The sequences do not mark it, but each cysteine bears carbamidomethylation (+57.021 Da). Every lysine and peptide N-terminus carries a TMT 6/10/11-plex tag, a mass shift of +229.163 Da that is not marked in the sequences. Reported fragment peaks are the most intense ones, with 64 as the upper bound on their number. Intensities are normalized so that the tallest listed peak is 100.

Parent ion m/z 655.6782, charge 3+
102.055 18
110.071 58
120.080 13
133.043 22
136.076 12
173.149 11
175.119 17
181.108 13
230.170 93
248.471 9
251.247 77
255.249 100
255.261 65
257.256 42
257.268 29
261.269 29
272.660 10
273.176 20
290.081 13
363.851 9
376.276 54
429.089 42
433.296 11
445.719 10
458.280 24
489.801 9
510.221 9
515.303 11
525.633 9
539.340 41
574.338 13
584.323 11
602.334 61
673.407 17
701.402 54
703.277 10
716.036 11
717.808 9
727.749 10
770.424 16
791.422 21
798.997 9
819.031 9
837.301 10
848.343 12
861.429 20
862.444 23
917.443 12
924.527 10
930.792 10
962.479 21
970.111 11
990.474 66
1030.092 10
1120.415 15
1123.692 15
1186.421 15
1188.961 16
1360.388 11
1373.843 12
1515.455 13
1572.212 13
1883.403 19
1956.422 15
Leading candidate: LDGSVCEIAHDYK
Certainty: high, 99%
Formula: C80[13C]8H139N19[15N]2O27S | Monoisotopic mass: 1964.0079 Da | Bonds covered: 9 of 12 | Protein: Spectrin beta chain (A0A3Q2GIH4) | Protein's organism: Cyprinodon variegatus | Measured neutral mass: 1964.013 Da | Residues the ladder does not order: L1-D2, I8-A9, H10-D11
Assigned peaks:
tag ion	230.170
b7	990.474
b4	602.334
imm(H)	110.071
b5	701.402
y1	376.276
y2	539.340
b2	458.280
imm(C(cam))	133.043
a7	962.479
y4	791.422
b6	861.429
imm(E)	102.055
a5	673.407
a4	574.338
imm(Y)	136.076
b4-H2O	584.323
b3	515.303

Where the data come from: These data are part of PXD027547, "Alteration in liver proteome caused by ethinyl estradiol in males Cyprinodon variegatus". This sample is of Cyprinodon variegatus origin. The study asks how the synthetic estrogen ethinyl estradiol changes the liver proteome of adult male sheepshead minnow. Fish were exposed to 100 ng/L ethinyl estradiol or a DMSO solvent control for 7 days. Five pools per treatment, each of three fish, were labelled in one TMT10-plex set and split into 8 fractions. Sample details: run type: fraction series; material: liver; sex: male; TMT mix: 5 ethinyl estradiol 100 ng/L pools and 5 solvent control (DMSO) pools; time: 7 days exposure. Digested with trypsin. Instrument of acquisition: LTQ Orbitrap Elite.